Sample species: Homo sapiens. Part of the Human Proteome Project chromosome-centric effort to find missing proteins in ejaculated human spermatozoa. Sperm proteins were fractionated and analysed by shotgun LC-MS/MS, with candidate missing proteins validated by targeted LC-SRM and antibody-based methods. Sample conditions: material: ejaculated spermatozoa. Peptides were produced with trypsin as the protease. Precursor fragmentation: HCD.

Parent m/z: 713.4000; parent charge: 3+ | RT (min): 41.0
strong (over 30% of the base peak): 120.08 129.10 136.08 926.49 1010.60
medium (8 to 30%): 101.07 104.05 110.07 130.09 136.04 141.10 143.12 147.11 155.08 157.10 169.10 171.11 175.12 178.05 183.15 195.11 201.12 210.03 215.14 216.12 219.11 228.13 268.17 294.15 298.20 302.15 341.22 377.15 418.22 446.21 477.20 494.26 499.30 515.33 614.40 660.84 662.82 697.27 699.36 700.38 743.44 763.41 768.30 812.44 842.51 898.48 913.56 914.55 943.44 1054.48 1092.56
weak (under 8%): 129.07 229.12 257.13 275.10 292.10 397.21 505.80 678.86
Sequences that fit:
#1 (ac)-IGNHPGVLNPSPAVEVLQVR, highly likely
Bonds covered: 7 of 19
Source protein: Nuclear pore membrane glycoprotein 210-like (NUP210L, Q5VU65)
Residues: 735-754
Measured neutral mass: 2137.178 Da
Stretches of unproven order: I1-S11, L17-V19
Ion assignments:
mz,ion
101.07,imm(Q)
110.07,imm(H)
175.12,y1
195.11,b2-H2O
268.17,int PAV
341.22,int VLQ
397.21,int PAVE
446.21,b4-H2O
505.80,y9^2
515.33,y4
614.40,y5
699.36,b7-H2O
743.44,y6
842.51,y7
913.56,y8
926.49,b9-H2O
1010.60,y9